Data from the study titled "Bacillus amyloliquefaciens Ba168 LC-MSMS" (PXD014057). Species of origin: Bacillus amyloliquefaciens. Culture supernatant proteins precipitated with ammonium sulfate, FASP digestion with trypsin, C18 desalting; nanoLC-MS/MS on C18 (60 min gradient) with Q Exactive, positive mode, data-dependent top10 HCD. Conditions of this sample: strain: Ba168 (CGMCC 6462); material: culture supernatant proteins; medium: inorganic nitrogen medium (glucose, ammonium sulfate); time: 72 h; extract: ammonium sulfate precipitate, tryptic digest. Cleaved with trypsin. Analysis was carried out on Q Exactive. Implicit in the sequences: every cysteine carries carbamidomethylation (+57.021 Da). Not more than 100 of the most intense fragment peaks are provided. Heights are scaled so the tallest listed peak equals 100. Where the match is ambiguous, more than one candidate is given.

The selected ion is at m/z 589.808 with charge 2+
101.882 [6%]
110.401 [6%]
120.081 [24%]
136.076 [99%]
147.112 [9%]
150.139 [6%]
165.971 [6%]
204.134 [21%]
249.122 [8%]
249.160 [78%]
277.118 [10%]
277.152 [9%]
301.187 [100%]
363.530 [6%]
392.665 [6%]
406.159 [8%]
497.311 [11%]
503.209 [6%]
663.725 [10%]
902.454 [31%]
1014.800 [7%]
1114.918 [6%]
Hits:
1. YIFEEPVPGK	near certain
Calculated mass: 1177.6019 Da | Share of listed intensity explained: 88% | Bond coverage: 5 of 9 | Measured neutral mass: 1177.601 Da
Annotated peaks:
y3: 301.187
imm(Y): 136.076
y5++: 249.160
y8: 902.454
imm(F): 120.081
y2: 204.134
y5: 497.311
int FE: 277.118
b2: 277.152
y1: 147.112
int FE-CO: 249.122
int FEE: 406.159
int FEEP: 503.209